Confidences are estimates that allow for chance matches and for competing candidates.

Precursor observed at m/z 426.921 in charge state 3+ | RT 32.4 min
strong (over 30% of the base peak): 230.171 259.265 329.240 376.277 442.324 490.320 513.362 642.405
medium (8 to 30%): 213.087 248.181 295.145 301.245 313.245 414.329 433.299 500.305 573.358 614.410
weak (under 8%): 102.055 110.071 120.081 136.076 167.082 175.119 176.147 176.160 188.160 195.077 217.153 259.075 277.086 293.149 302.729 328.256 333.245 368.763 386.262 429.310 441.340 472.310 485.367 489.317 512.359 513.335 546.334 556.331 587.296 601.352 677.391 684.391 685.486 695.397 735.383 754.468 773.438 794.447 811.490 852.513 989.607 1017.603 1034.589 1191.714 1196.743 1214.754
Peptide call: [TMT6plex]-VIAEM[Oxidation]GGK[TMT6plex] (confidence 99%)
PTMs: a TMT 6/10/11-plex tag on the N-terminus, oxidation on M5 and a TMT 6/10/11-plex tag on K8
Elemental formula: C50[13C]8H101N11[15N]2O16S
Monoisotopic mass: 1277.7419 Da
Matched intensity: 63%
Backbone bonds with an ion: 7 of 7
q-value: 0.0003
Observed mass: 1277.741 Da
Marked peaks: 376.28 = y1 | 433.30 = y2 | 217.15 = y2(2+) | 490.32 = y3 | 329.24 = b1 | 442.32 = b2 | 513.36 = b3 | 642.41 = b4 | 472.31 = y3-H2O | 573.36 = y4-CH4SO | 773.44 = y6-CH4SO | 301.25 = a1 | 414.33 = a2 | 485.37 = a3 | 614.41 = a4 | 259.08 = EM[Oxidation]-H2O internal | 277.09 = EM[Oxidation] internal | 102.06 = E immonium | 230.17 = tag ion

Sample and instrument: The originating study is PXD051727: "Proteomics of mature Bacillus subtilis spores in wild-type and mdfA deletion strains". Sample organism: Bacillus subtilis PY79. Recorded for this sample: strain: PY79; material: mature spores; extract: high pH reversed-phase peptide fraction; fraction: 4. The digestion used trypsin. The mass spectrometer was Orbitrap Fusion.